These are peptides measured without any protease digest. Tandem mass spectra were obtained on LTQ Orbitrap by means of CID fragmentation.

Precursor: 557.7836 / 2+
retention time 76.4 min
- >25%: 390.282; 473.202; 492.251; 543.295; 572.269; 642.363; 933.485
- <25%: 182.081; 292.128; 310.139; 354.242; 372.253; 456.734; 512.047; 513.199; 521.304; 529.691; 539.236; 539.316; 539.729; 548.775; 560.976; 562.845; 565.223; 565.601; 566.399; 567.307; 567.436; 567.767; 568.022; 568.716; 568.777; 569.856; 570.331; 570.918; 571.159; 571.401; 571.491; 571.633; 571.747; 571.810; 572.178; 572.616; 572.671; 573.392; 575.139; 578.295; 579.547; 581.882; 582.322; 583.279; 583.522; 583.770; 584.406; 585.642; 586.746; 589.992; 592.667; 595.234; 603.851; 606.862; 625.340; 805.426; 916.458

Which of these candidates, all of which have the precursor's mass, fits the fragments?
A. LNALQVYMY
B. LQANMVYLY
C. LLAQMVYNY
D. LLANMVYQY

Selected: D, LLANMVYQY. Matching b and y ions: 2 for A, 2 for B, 2 for C and 8 for D.

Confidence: 98%
Marked peaks:
* 182.081 = y1
* 310.139 = y2
* 473.202 = y3
* 572.269 = y4
* 543.295 = b5
* 642.363 = b6
* 805.426 = b7
* 933.485 = b8
* 292.128 = y2-H2O
* 625.340 = b6-NH3
* 916.458 = b8-NH3
* 548.775 = prec-H2O²⁺